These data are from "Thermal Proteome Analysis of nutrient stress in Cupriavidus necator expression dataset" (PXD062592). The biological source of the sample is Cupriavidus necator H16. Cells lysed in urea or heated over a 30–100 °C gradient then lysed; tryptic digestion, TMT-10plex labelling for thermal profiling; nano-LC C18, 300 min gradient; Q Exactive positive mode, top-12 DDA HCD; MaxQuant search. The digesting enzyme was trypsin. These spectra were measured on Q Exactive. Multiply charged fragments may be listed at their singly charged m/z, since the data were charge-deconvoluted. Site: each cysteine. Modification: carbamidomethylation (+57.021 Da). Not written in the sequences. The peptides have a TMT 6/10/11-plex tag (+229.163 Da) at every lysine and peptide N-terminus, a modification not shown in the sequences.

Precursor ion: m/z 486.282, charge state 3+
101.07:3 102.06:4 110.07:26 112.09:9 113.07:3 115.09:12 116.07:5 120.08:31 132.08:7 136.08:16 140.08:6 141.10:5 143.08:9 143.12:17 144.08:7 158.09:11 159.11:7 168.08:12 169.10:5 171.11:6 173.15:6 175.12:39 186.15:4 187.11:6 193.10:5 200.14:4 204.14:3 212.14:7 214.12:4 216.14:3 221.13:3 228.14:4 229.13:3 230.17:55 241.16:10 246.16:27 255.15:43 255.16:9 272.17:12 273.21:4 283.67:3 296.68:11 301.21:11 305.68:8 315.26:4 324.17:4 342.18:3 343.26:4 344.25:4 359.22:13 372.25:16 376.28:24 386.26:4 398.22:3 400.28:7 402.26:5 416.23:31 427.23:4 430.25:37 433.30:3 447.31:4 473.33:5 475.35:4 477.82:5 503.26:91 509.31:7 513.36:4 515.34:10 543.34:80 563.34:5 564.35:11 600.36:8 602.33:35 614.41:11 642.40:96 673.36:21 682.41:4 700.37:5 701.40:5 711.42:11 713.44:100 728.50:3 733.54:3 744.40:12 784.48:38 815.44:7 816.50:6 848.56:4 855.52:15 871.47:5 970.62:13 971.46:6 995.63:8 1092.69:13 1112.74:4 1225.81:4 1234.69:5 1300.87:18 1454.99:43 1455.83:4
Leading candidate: EALVAAAVSGSPR (prob. 0.99)
Chemical formula: C60[13C]4H110N17[15N]O20; Matched intensity: 61%; Cleavages seen: 11 of 12; Taxon: Cupriavidus necator
Fragment annotation: 713.44 = b5, 642.40 = b4, 503.26 = y5, 543.34 = b3, 230.17 = cleaved tag, 255.15 = y2-NH3, 175.12 = y1, 784.48 = b6, 430.25 = b2, 602.33 = y6, 416.23 = y4, 673.36 = y7, 143.12 = int(VA-CO), 855.52 = b7, 359.22 = b1, 272.17 = y2, 744.40 = y8, 115.09 = int(AA-CO), 158.09 = y1-NH3, 614.41 = a4, 515.34 = a3, 143.08 = int(AA), 112.09 = imm(R-NH3), 159.11 = int(VS-CO), 815.44 = y9, 187.11 = int(VS), 171.11 = int(VA), 402.26 = a2, 169.10 = int(VS-H2O), 214.12 = int(AAA), 102.06 = imm(E), 342.18 = y3-NH3, 398.22 = y4-H2O